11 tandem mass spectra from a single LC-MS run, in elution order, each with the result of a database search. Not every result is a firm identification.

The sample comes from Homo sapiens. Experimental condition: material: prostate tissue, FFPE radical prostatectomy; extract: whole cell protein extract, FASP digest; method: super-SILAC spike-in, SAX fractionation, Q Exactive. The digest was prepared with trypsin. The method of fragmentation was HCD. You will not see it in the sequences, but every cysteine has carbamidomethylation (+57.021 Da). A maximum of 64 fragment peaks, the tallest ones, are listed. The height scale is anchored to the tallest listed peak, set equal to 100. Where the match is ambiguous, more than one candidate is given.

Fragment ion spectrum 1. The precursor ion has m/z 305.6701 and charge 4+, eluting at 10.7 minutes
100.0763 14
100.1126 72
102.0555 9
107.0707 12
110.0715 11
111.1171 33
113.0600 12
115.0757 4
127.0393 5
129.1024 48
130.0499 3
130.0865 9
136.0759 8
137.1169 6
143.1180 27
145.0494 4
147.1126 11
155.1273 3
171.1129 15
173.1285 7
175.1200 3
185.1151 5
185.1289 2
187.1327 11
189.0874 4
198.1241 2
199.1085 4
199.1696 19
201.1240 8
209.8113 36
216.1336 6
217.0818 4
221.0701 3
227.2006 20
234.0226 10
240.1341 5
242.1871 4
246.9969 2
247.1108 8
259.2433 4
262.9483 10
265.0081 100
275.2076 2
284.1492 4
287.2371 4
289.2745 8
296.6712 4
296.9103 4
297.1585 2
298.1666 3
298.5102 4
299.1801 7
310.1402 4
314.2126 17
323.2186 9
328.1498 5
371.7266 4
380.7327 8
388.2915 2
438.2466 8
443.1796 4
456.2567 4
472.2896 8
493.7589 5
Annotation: 102.06 [immonium E], 129.10 [y1-H2O], 130.09 [y1-NH3], 147.11 [y1], 198.12 [b2-H2O], 199.11 [b2-NH3], 216.13 [b2], 275.21 [y2], 314.21 [y5-H2O++], 323.22 [y5++], 328.15 [b3-NH3], 371.73 [y6-H2O++], 380.73 [y6++], 388.29 [y3], 438.25 [y7++], 443.18 [b4-NH3], 493.76 [y8-H2O++]
Rank 1: KSEDDEKLKK (probable)
Mods: none
Chemical formula: C51H90N14O20
Intensity explained: 22%
Neutral mass: 1218.651 Da

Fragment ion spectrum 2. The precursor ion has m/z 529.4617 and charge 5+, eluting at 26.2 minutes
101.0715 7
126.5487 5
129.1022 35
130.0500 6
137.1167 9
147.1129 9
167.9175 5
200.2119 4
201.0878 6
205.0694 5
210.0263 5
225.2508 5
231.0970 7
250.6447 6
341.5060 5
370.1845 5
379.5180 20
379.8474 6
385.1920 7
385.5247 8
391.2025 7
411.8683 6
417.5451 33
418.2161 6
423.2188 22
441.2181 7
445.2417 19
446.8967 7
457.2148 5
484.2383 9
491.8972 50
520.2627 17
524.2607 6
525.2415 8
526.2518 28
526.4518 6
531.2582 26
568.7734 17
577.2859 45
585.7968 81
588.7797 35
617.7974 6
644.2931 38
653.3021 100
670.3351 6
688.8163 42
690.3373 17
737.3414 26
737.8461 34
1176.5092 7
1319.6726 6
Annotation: 101.07 [immonium Q], 129.10 [y1-H2O], 147.11 [y1], 201.09 [AE internal], 250.64 [b5++], 423.22 [b13+++], 445.24 [y8++], 446.90 [b14+++], 491.90 [y14+++], 520.26 [b11-NH3++], 531.26 [y10++], 577.29 [b12-NH3++], 585.80 [b12++], 588.78 [y11++], 644.29 [y12-H2O++], 653.30 [y12++], 688.82 [y13++], 690.34 [y6], 737.34 [y14++], 737.85 [y14++ M+1]
Rank 1: KGKADAGKEGNNPAEN[+0.9840]GDAKTDQAQK (probable)
Mods: deamidation on N16
Chemical formula: C106H175N35O44
Intensity explained: 70%
Neutral mass: 2642.272 Da

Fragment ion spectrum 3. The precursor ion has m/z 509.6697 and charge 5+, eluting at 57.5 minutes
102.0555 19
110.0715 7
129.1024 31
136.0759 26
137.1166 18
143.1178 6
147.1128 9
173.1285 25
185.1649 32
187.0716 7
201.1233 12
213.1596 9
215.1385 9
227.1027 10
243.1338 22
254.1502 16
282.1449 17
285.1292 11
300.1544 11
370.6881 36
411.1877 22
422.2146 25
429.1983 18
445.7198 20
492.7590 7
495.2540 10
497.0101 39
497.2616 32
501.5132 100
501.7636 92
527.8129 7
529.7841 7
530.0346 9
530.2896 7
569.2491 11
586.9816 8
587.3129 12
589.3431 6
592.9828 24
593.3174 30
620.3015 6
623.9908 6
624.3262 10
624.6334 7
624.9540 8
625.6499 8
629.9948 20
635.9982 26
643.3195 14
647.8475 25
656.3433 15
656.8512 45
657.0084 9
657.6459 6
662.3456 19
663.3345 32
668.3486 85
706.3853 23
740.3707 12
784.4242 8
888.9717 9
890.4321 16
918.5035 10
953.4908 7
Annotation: 102.06 [a1], 129.10 [y1-H2O], 147.11 [y1], 187.07 [b2], 282.14 [b3-H2O], 300.15 [b3], 411.19 [b4-H2O], 429.20 [b4], 592.98 [y14+++], 593.32 [y14+++ M+1], 636.00 [y15+++], 668.35 [y16+++], 888.97 [y14++], 953.49 [y15++]
Rank 1: EGLELPEDEEEKKKQEEKKTK (probable)
Mods: none
Chemical formula: C108H182N28O42
Intensity explained: 25%
Neutral mass: 2543.312 Da

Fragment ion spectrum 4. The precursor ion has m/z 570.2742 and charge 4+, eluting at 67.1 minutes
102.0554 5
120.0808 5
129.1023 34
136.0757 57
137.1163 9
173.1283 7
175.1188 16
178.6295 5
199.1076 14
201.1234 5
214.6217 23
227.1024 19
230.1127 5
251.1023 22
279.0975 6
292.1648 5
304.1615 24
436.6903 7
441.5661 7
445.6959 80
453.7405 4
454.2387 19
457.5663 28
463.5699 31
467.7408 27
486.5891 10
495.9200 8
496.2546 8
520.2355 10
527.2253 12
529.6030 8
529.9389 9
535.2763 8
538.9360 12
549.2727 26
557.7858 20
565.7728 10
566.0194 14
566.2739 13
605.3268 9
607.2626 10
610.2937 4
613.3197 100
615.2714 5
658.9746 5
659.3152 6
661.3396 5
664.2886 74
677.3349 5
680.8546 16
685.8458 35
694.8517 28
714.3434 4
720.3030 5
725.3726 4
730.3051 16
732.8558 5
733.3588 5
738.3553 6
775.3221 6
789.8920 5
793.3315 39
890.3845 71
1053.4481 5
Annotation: 102.06 [immonium E], 136.08 [immonium Y], 175.12 [y1], 199.11 [PE-CO internal], 214.62 [b3++], 227.10 [PE internal], 292.16 [YK internal], 304.16 [y2], 436.69 [y8-H2O++], 445.70 [y8++], 463.57 [b10+++], 467.74 [b7++], 495.92 [b11+++], 496.25 [b11+++ M+1], 520.24 [y4], 527.23 [y9++], 538.94 [b12+++], 549.27 [b8++], 565.77 [parent-H2O++++], 566.02 [parent-NH3++++], 566.27 [parent-NH3++++ M+1], 607.26 [y5], 613.32 [b9++], 658.97 [b16+++], 659.32 [b16+++ M+1], 664.29 [y6], 685.85 [b10-H2O++], 694.85 [b10++], 775.32 [y7-H2O], 793.33 [y7], 890.38 [y8], 1053.45 [y9]
Rank 1: RRDITYEYKYPEGSSEER (confident)
Mods: none
Chemical formula: C98H148N28O35
Intensity explained: 72%
Neutral mass: 2277.068 Da

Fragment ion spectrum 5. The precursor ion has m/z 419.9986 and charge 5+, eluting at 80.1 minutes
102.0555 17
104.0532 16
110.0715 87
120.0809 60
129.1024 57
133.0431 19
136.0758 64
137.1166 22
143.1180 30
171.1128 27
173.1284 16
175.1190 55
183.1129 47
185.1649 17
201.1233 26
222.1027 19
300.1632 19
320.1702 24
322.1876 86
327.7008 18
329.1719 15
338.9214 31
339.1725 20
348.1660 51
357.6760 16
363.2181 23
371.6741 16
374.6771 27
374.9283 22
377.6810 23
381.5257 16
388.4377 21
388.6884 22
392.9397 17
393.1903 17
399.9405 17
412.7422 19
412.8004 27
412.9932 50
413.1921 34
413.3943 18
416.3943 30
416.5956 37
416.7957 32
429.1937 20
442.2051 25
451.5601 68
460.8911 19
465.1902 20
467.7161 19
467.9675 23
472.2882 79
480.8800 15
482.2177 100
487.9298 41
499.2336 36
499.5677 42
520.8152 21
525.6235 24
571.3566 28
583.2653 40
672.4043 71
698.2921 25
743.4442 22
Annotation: 102.06 [a1], 110.07 [immonium H], 120.08 [immonium F], 133.04 [immonium C(cam)], 136.08 [immonium Y], 175.12 [y1], 201.12 [a2], 320.17 [b5-H2O++], 322.19 [y2], 329.17 [b5++], 348.17 [b3-H2O], 377.68 [b6-H2O++], 416.39 [parent-H2O^5], 416.60 [parent-NH3^5], 416.80 [parent-NH3^5 M+1], 442.21 [y9+++], 465.19 [y3-NH3], 482.22 [y3], 583.27 [y4], 698.29 [y5]
Rank 1: EVHYKN[+0.9840]RFWHDTCFR (probable)
Mods: deamidation on N6
Chemical formula: C95H130N28O25S
Intensity explained: 40%
Neutral mass: 2094.957 Da

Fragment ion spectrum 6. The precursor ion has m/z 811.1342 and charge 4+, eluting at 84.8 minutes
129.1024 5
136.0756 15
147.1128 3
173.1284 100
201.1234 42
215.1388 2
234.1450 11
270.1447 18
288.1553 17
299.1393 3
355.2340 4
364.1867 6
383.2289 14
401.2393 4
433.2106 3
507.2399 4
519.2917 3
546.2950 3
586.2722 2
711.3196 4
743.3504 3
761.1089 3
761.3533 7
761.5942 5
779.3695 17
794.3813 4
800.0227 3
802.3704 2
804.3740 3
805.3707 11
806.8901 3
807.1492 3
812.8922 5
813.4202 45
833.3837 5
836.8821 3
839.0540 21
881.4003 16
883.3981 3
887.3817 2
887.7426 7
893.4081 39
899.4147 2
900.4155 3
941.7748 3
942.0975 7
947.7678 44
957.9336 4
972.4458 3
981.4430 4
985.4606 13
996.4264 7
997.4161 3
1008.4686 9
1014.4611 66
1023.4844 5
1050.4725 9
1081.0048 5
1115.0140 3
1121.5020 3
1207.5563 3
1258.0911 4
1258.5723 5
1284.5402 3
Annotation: 129.10 [y1-H2O], 136.08 [immonium Y], 147.11 [y1], 173.13 [a2], 201.12 [b2], 234.15 [y2], 270.14 [b3-H2O], 288.16 [b3], 364.19 [SLY internal], 383.23 [b4-H2O], 401.24 [b4], 507.24 [y5], 546.30 [b5-H2O], 743.35 [y20+++], 779.37 [y14++], 805.37 [y22+++], 836.88 [y15++], 839.05 [y23+++], 881.40 [y8], 893.41 [y24+++], 947.77 [y25+++], 957.93 [y17++], 985.46 [y26+++], 996.43 [y9], 1050.47 [y19++], 1207.56 [y22++]
Rank 1: SISLYYTGEKGQNQDYRGGKN[+0.9840]STWSGESK (confident)
Mods: deamidation on N21
Chemical formula: C139H209N39O51
Intensity explained: 63%
Neutral mass: 3240.508 Da

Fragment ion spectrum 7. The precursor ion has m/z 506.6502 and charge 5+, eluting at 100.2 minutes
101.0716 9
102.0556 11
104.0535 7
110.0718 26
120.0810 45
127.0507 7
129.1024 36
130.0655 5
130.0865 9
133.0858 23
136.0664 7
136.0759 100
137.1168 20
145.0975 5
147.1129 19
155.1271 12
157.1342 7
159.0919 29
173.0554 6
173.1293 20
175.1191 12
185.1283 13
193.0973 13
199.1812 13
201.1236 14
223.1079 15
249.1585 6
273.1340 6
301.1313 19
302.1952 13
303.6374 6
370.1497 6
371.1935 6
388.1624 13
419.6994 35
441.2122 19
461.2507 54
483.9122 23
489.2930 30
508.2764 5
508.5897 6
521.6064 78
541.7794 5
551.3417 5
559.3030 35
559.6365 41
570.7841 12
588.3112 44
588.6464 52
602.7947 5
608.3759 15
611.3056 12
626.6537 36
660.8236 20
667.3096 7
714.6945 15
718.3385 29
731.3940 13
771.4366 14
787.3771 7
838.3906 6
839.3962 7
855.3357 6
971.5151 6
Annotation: 101.07 [immonium Q], 102.06 [immonium E], 110.07 [immonium H], 120.08 [immonium F], 136.08 [immonium Y], 173.13 [SL-CO internal], 175.12 [y1], 201.12 [SL internal], 223.11 [a2], 273.13 [YH-CO internal], 301.13 [YH internal], 370.15 [b3-H2O], 388.16 [b3], 461.25 [y7++], 483.91 [y11+++], 521.61 [y12+++], 559.30 [y13+++], 559.64 [y13+++ M+1], 588.31 [y14+++], 588.65 [y14+++ M+1], 626.65 [y15+++], 714.69 [y17+++]
Rank 1: SYHYTDSLLQREN[+0.9840]ERNLFSR (likely) or SYHYTDSLLQ[+0.9840]RENERNLFSR (unlikely) or SYHYTDSLLQRENERN[+0.9840]LFSR (unlikely)
Neutral mass: 2528.215 Da

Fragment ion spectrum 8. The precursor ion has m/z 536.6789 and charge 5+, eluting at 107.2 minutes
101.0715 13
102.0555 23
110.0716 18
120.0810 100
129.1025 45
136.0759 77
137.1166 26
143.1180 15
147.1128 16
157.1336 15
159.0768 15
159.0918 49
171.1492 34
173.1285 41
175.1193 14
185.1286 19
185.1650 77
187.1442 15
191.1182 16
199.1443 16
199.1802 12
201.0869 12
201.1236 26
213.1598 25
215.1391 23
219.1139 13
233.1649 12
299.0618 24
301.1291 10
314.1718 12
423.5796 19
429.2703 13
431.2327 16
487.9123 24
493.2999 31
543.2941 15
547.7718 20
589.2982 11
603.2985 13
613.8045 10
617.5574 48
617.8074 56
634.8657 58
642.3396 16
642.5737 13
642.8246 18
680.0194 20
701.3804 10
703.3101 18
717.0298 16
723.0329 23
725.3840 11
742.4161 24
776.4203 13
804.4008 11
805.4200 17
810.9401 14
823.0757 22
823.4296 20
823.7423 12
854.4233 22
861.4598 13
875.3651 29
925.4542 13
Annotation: 101.07 [immonium Q], 102.06 [immonium E], 110.07 [immonium H], 159.09 [immonium W], 175.12 [y1], 185.17 [a2], 213.16 [b2], 301.13 [GGW internal], 423.58 [y11+++], 429.27 [y8++], 493.30 [y9++], 634.87 [y11++], 680.02 [y17+++], 723.03 [y18+++], 742.42 [y13++], 810.94 [y14++], 823.08 [y21+++]
Rank 1: IVGGWECEKHSQPWQVLVASRGR (probable)
Mods: only the fixed ones
Chemical formula: C118H183N37O33S
Intensity explained: 30%
Neutral mass: 2678.358 Da

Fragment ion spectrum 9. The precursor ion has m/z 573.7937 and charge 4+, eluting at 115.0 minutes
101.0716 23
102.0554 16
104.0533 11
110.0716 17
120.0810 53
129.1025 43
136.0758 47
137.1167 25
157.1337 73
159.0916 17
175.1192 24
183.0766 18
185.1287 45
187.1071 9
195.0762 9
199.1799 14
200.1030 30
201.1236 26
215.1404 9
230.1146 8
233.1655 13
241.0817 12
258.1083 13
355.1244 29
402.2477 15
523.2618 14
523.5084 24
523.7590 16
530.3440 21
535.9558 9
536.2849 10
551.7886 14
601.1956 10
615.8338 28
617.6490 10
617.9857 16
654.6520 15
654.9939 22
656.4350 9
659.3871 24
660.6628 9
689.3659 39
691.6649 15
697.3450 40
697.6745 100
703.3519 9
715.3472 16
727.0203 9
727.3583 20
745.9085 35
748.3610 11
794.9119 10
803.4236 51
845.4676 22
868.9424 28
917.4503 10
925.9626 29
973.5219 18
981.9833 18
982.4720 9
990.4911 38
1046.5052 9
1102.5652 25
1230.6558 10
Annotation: 101.07 [immonium Q], 102.06 [immonium E], 104.05 [immonium M], 120.08 [immonium F], 157.13 [a2], 159.09 [immonium W], 175.12 [y1], 185.13 [b2], 200.10 [AQ internal], 230.11 [QE-CO internal], 258.11 [QE internal], 402.25 [y3], 530.34 [y4], 535.96 [y12+++], 551.79 [y8++], 615.83 [y9++], 617.65 [y14+++], 617.99 [y14+++ M+1], 659.39 [y5], 660.66 [y15+++], 689.37 [y10++], 703.35 [y16+++], 715.35 [b12-H2O++], 727.02 [y17+++], 727.36 [y17+++ M+1], 745.91 [y11++], 794.91 [y12-NH3++], 803.42 [y12++], 845.47 [y6], 868.94 [y13++], 917.45 [y14-NH3++], 925.96 [y14++], 973.52 [y7], 981.98 [y15-NH3++], 990.49 [y15++], 1102.57 [y8], 1230.66 [y9]
Rank 1: LAQENMDLFKEQWEKQVR (confident)
Mods: none
Chemical formula: C101H158N28O31S
Intensity explained: 59%
Neutral mass: 2291.146 Da

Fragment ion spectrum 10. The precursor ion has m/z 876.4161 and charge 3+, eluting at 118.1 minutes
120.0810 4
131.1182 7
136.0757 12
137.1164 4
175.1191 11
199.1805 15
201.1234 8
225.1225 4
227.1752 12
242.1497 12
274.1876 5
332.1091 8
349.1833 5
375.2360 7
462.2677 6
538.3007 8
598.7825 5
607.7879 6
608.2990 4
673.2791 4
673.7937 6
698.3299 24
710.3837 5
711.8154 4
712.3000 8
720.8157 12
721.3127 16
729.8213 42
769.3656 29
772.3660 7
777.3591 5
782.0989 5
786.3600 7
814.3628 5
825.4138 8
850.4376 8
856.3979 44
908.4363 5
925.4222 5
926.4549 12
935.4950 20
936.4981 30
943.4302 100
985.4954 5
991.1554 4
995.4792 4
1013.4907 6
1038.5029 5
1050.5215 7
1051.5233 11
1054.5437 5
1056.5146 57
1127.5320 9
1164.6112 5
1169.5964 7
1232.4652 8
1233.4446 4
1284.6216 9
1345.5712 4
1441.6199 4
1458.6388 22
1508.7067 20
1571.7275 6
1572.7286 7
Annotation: 136.08 [immonium Y], 175.12 [y1], 199.18 [a2], 201.12 [LS internal], 227.18 [b2], 274.19 [y2], 332.11 [SED internal], 375.24 [y3], 538.30 [y4], 598.78 [b12-H2O++], 607.79 [b12++], 698.33 [y5], 710.38 [b7], 720.82 [b14-H2O++], 721.31 [b14-NH3++], 729.82 [b14++], 769.37 [y6], 777.36 [b15-H2O++], 786.36 [b15++], 825.41 [b8], 856.40 [y7], 925.42 [y8-H2O], 926.45 [b9], 943.43 [y8], 985.50 [a10], 995.48 [b10-H2O], 1013.49 [b10], 1038.50 [y9-H2O], 1056.51 [y9], 1127.53 [b11], 1169.60 [y10], 1284.62 [y11], 1441.62 [b14-NH3], 1458.64 [b14], 1571.73 [b15], 1572.73 [b15 M+1]
Rank 1: LLTSHTGN[+0.9840]TSNSEDILSSACYTVR (confident)
Mods: deamidation on N8
Chemical formula: C108H175N31O43S
Intensity explained: 72%
Neutral mass: 2626.226 Da
Probable second peptide in the scan: LQGGDDLDPNYVLSSR, 2+, precursor 874.93. Ions: 242.15 [b2], 349.18 [y3], 462.27 [y4], 814.36 [b8], 935.50 [y8], 1050.52 [y9]

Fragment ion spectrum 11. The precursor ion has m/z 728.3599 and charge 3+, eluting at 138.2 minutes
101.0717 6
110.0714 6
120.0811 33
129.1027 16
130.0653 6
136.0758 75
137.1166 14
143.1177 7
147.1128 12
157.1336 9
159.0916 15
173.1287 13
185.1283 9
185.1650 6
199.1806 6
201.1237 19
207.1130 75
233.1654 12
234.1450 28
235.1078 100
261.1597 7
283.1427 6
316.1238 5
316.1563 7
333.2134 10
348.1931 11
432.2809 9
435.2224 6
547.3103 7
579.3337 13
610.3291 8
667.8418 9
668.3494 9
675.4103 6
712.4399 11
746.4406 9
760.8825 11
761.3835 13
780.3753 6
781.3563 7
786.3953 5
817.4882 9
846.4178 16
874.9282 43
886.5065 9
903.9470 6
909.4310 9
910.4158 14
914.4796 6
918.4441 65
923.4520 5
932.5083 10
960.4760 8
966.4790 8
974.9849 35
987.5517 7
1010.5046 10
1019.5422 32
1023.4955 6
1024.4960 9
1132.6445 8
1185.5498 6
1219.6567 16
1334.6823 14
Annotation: 129.10 [y1-H2O], 136.08 [immonium Y], 147.11 [y1], 157.13 [AL-CO internal], 159.09 [immonium W], 173.13 [LS-CO internal], 185.13 [AL internal], 201.12 [LS internal], 207.11 [a2], 234.15 [y2], 235.11 [b2], 316.12 [SGGN internal], 333.21 [y3], 348.19 [b3], 432.28 [y4], 435.22 [b4], 547.31 [y5], 610.33 [y12++], 667.84 [y13++], 668.35 [y13++ M+1], 675.41 [y6], 746.44 [y7], 760.88 [y14++], 761.38 [y14++ M+1], 817.49 [y8], 846.42 [y16++], 874.93 [y17++], 909.43 [y18-H2O++], 918.44 [y18++], 932.51 [y9], 974.98 [y19++], 1010.50 [y20++], 1019.54 [y10], 1219.66 [y12], 1334.68 [y13]
Rank 1: YALSGGNWDSISDAAKDVVSK (confident)
Mods: none
Chemical formula: C95H147N25O34
Intensity explained: 75%
Neutral mass: 2182.058 Da